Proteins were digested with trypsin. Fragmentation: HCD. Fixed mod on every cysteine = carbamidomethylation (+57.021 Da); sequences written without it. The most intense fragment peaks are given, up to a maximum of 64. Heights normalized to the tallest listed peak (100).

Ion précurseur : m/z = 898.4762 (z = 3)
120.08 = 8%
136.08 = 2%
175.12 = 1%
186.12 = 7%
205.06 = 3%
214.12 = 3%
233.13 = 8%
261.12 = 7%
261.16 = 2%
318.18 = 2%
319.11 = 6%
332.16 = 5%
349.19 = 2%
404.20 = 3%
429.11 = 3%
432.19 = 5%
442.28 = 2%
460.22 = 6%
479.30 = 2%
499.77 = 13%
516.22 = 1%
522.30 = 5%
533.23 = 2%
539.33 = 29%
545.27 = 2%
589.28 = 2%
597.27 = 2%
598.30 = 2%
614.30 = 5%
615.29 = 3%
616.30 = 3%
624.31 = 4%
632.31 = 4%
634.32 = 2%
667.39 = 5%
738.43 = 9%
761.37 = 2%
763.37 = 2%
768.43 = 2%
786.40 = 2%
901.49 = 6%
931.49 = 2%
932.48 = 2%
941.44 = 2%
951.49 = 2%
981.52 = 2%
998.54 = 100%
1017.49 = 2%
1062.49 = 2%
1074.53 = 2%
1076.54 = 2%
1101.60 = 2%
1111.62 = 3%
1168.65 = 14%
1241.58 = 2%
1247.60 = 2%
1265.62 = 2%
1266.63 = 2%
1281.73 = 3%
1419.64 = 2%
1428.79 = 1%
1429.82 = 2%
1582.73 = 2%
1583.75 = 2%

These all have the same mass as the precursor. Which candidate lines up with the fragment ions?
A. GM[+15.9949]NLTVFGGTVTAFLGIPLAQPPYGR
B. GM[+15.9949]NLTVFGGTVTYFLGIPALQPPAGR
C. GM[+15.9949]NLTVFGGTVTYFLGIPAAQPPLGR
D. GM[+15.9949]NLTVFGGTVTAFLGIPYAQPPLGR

D, peptide GM[+15.9949]NLTVFGGTVTAFLGIPYAQPPLGR.

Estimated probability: 0.99
Assigned peaks:
y_9 998.54
y_5 539.33
y_11 1168.65
y_9^2+ 499.77
y_7 738.43
imm(F) 120.08
internal PY-CO 233.13
internal PY 261.12
b_3 319.11
internal PYAQ 460.22
y_8 901.49
y_6 667.39
b_4 432.19
y_5-NH3 522.30
b_6-H2O 614.30
internal PYA 332.16
b_6 632.31
b_6-NH3 615.29
b_2 205.06
a_4 404.20
y_10 1111.62
y_12 1281.73
b_13-H2O 1247.60
y_9-NH3 981.52
imm(Y) 136.08
b_13 isotope 1266.63
b_5 533.23
b_13 1265.62
y_4 442.28
internal FL 261.16
b_7-H2O 761.37
internal FLG 318.18
y_13 1428.79
y_1 175.12